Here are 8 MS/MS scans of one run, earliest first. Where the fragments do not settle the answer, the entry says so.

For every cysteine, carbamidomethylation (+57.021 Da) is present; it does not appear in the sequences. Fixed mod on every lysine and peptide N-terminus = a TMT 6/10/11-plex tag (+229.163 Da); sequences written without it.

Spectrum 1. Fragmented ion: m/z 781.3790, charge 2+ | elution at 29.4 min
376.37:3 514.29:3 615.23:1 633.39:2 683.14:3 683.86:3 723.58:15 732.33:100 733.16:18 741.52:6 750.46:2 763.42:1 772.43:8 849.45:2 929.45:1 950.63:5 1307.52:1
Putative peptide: S[+79.9663]QSTSEQEK
Match confidence: toss-up, 55%
Could also be: SQS[+79.9663]TSEQEK (toss-up, 45%)
From protein: Breakpoint cluster region protein (Bcr, Q6PAJ1) | Neutral mass: 1560.743 Da
Ion assignments, assuming the first:
  732.33 prec-H3PO4^2
  772.43 prec-H2O^2
  950.63 y6
  514.29 b3-H3PO4
  376.37 y1
  849.45 y5
  633.39 y3
  615.23 b4-H3PO4
  929.45 b6

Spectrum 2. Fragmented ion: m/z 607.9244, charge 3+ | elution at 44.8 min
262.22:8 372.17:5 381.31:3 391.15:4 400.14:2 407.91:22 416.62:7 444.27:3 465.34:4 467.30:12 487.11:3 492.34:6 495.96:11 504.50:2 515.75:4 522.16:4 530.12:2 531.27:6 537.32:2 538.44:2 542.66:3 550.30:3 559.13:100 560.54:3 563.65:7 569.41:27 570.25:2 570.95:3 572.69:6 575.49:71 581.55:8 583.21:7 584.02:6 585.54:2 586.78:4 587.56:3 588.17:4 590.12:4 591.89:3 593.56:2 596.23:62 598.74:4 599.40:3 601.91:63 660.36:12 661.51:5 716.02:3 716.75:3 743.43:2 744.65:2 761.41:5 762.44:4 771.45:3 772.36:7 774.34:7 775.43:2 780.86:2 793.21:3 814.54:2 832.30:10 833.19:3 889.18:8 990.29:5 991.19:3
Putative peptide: SDVETATDS[+79.9663]DTESR
Match confidence: very likely, 90%
Could also be: SDVETATDSDT[+79.9663]ESR (long shot, 5%)
Modifications: phosphorylation on S9 | From protein: Disks large-associated protein 2 (Dlgap2, Q8BJ42) | Neutral mass: 1820.751 Da
Ion assignments, assuming the first:
  559.13 b9-H3PO4^2
  575.49 prec-H3PO4^3
  601.91 prec-H2O^3
  407.91 b6-H2O^2
  467.30 b7^2
  660.36 b4
  495.96 y8^2
  832.30 b6
  262.22 y2
  889.18 y7
  774.34 y6
  492.34 y4
  761.41 b5
  990.29 y8
  661.51 b4 isotope
  391.15 y3
  833.19 b6 isotope
  991.19 y8 isotope
  743.43 b5-H2O

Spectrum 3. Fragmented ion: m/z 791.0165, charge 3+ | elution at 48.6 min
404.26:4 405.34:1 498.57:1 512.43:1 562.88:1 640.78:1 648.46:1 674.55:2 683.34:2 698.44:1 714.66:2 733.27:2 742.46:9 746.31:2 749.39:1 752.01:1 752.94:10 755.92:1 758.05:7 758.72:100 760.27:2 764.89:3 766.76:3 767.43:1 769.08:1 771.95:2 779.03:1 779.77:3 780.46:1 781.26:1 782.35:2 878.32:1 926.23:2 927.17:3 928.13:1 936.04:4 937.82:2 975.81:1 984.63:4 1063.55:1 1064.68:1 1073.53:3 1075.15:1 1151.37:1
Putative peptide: RGSGEPAEQS[+79.9663]HFMEDGTAR
Match confidence: toss-up, 50%
Could also be: RGS[+79.9663]GEPAEQSHFMEDGTAR (toss-up, 40%)
From protein: Caskin-1 (Caskin1, Q6P9K8) | Neutral mass: 2370.028 Da
Ion assignments, assuming the first:
  758.72 prec-H3PO4^3
  404.26 y4
  927.17 b14^2
  926.23 y8
  674.55 b11-H3PO4^2
  405.34 y4 isotope

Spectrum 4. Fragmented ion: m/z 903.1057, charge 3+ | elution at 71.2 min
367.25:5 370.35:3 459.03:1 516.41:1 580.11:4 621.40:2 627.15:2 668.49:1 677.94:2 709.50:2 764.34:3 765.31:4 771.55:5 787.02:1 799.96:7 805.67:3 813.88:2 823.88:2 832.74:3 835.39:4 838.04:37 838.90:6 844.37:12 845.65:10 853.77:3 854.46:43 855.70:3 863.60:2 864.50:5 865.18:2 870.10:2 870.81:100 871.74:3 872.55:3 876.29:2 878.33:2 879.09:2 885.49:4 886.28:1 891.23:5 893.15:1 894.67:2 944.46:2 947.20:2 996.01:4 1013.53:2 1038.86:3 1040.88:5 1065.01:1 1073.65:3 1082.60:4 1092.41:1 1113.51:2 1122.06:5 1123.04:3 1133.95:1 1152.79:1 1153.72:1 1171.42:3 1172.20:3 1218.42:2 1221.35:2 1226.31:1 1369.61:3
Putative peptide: HPS[+79.9663]SQLAGPGVEGGEGT[+79.9663]QKPR
Match confidence: toss-up, 50%
Could also be: HPSS[+79.9663]QLAGPGVEGGEGT[+79.9663]QKPR (long shot, 30%); HPS[+79.9663]S[+79.9663]QLAGPGVEGGEGTQKPR (long shot, 10%)
From protein: Proline-rich transmembrane protein 2 (Prrt2, E9PUL5) | Neutral mass: 2706.295 Da
Ion assignments, assuming the first:
  870.81 prec-H3PO4^3
  367.25 b1
  1122.06 y20-H3PO4^2
  885.49 b16^2
  1073.65 y19-H3PO4^2
  1013.53 b7-NH3

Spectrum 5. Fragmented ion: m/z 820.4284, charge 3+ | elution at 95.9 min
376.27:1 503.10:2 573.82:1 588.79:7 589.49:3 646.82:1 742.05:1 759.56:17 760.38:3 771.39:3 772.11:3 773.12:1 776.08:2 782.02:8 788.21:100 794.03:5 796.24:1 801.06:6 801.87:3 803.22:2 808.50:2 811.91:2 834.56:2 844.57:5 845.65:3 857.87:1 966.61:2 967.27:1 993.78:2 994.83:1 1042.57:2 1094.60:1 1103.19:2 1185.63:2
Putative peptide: TVTMIS[+79.9663]PEDEQKGEK
Match confidence: likely, 80%
Could also be: TVT[+79.9663]MISPEDEQKGEK (long shot, 5%); something else (long shot, 15%)
Neutral mass: 2458.263 Da
Ion assignments, assuming the first:
  788.21 prec-H3PO4^3
  759.56 y9^2
  588.79 y6^2
  794.03 y10-H3PO4^2
  844.57 b6-H3PO4
  845.65 b6-H3PO4 isotope
  966.61 y13-H3PO4^2
  1185.63 b9-H3PO4

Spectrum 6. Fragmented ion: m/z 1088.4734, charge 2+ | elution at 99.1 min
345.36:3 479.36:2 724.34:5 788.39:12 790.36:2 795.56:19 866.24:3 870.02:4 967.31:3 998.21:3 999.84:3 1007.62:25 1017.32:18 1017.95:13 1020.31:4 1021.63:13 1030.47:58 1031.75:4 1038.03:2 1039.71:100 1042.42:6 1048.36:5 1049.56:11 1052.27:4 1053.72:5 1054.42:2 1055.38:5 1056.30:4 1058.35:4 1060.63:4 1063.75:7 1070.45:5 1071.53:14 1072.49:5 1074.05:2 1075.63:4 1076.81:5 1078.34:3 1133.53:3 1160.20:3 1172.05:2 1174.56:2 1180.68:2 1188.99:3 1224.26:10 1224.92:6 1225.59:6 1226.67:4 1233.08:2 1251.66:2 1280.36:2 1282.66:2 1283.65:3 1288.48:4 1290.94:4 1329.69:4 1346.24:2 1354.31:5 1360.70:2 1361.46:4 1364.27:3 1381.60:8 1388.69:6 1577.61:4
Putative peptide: DLTGGDLTS[+79.9663]PDASASSCGR
Match confidence: very likely, 85%
Could also be: something else (long shot, 15%)
Modifications: phosphorylation on S9 | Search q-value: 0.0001 | From protein: Neurabin-1 (Ppp1r9a, H3BJD6) | Neutral mass: 2174.932 Da
Ion assignments:
  1039.71 prec-H3PO4^2
  1007.62 y10
  795.56 y8
  1071.53 b9-H3PO4
  788.39 b6
  1381.60 b11
  1388.69 y13
  1072.49 b9-H3PO4 isotope
  724.34 y7
  1283.65 b11-H3PO4
  345.36 b1
  1174.56 y11
  479.36 y4

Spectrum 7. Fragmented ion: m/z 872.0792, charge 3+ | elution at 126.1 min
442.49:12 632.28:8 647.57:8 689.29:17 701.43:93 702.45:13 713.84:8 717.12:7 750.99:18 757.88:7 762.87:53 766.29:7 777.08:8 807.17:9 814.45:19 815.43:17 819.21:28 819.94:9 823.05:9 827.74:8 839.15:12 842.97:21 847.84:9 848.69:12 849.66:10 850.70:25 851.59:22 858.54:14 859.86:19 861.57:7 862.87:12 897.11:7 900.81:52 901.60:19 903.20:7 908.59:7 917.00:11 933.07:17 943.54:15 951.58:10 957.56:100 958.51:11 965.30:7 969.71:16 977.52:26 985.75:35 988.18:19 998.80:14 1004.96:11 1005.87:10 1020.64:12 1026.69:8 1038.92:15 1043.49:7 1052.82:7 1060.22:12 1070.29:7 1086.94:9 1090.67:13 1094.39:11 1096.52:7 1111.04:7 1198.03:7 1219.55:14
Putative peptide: HS[+79.9663]SATESADSIEIYIPEAQTR
Match confidence: long shot, 20%
Could also be: HSS[+79.9663]ATESADSIEIYIPEAQTR (long shot, 20%); HSSATESADS[+79.9663]IEIYIPEAQTR (long shot, 20%); HSSAT[+79.9663]ESADSIEIYIPEAQTR (long shot, 15%); something else (long shot, 25%)
Neutral mass: 2613.216 Da
Ion assignments, assuming the first:
  957.56 b15^2
  701.43 y6
  762.87 b12^2
  900.81 b14^2
  977.52 y8
  814.45 y7
  1219.55 y10
  702.45 y6 isotope
  1090.67 y9
  713.84 b12-H3PO4^2
  908.59 b15-H3PO4^2

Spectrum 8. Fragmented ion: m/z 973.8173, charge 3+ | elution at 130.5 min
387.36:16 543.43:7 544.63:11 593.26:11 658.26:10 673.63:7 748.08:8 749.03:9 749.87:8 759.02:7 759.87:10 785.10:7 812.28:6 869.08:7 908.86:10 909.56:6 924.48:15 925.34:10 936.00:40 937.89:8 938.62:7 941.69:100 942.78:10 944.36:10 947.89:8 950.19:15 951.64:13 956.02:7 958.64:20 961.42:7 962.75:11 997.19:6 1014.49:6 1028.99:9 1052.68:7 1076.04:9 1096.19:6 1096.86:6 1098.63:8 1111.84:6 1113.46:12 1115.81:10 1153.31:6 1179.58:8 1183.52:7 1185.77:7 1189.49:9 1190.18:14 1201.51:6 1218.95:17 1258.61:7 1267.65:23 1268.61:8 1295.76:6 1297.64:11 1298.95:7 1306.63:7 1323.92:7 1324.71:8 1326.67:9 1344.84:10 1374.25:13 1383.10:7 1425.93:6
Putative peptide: AQTQPDDQAIQAGST[+79.9663]QGLQEGVLVR
Match confidence: toss-up, 45%
Could also be: AQTQPDDQAIQAGS[+79.9663]TQGLQEGVLVR (toss-up, 45%)
From protein: A-kinase anchor protein 5 (Akap5, D3YVF0) | Neutral mass: 2918.430 Da
Ion assignments, assuming the first:
  387.36 y3
  1113.46 b8
  1297.64 b10
  658.26 b4
  1189.49 b20^2
  749.03 b12^2
  748.08 y14^2
  1098.63 y10
  543.43 y5

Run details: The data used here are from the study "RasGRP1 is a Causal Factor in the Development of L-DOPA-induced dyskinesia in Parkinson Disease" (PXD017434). Organism(s): Mus musculus. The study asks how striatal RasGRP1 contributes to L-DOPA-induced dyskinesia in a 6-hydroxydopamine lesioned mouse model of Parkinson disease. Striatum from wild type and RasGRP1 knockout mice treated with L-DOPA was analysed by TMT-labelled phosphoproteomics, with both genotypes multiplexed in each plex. Sample details: material: striatum; treatment: L-DOPA; extract: phosphopeptide enrichment (Fe-NTA). Protein cleavage by trypsin. Fragmentation by CID; spectra measured on Orbitrap Fusion. Fragment m/z values are accurate only to about 0.5.